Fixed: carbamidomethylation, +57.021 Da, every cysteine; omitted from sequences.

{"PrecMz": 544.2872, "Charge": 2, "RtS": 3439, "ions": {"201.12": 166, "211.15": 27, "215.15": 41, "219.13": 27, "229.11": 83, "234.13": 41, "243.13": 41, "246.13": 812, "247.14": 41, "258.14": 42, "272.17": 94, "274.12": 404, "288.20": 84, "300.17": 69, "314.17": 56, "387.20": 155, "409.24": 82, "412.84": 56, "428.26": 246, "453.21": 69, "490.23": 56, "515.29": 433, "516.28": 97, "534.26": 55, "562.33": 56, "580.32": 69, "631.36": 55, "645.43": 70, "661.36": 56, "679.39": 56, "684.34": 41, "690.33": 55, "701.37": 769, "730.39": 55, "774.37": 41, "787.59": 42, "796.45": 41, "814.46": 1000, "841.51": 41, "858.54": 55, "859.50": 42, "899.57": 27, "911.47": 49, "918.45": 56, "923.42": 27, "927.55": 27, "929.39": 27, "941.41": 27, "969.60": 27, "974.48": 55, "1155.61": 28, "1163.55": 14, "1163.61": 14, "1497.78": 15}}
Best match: CIIWSPVGR [99%]
Molecular formula: C49H78N14O12S | Monoisotopic mass: 1086.5644 Da | Precursor error: -4.2 ppm | Intensity explained: 63% | Bonds covered: 5 of 8 | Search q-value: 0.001 | Measured neutral mass: 1086.560 Da | Order taken from the database: P6-R9
Assigned peaks:
246.13: a_2
274.12: b_2
387.20: b_3
428.26: y_4
515.29: y_5
684.34: y_6-NH3
701.37: y_6
796.45: y_7-H2O
814.46: y_7
927.55: y_8

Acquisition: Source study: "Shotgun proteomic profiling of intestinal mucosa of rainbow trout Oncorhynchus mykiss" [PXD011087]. The sample was taken from Oncorhynchus mykiss. The sample was digested using trypsin. Recorded on TripleTOF 5600.